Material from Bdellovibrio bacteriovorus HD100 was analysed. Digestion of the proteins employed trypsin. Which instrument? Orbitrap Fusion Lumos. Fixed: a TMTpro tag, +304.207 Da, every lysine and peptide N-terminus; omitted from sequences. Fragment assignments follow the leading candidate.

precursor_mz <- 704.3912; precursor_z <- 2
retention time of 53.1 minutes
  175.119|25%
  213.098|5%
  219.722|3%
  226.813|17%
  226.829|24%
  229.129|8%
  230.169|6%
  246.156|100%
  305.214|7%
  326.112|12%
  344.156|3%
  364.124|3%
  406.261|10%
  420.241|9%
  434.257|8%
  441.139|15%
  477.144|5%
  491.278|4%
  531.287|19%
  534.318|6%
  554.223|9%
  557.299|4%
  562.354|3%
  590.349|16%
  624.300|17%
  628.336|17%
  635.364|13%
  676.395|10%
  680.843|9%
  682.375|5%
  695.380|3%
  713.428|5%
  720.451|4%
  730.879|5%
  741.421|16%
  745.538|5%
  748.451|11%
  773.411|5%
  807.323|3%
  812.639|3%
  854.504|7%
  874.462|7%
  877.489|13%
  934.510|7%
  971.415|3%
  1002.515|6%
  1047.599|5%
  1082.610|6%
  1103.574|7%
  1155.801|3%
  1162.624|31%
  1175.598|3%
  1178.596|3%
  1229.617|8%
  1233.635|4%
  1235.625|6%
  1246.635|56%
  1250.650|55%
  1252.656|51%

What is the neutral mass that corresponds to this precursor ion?
1406.768 Da, calculated as (m/z − 1.00728) × 2.

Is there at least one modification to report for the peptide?
No modification to report.

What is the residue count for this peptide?
10 residues long.

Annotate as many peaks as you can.
175.119 y1+ +R | 246.156 y2+ +A | 531.287 y5+ +GLD | 773.411 y7+ +LE | 874.462 y8+ +T | 1002.515 y9+ +Q | 406.261 b1+ +T | 534.318 b2+ +Q | 635.364 b3+ +T | 748.451 b4+ +L | 877.489 b5+ +E | 934.510 b6+ +G | 1047.599 b7+ +L | 1162.624 b8+ +D | 229.129 y2-NH3+ | 344.156 y3-NH3+ | 720.451 a4+ | 695.380 prec-H2O++ | 305.214 whole tag

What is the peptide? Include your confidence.
TQTLEGLDAR, probability 99%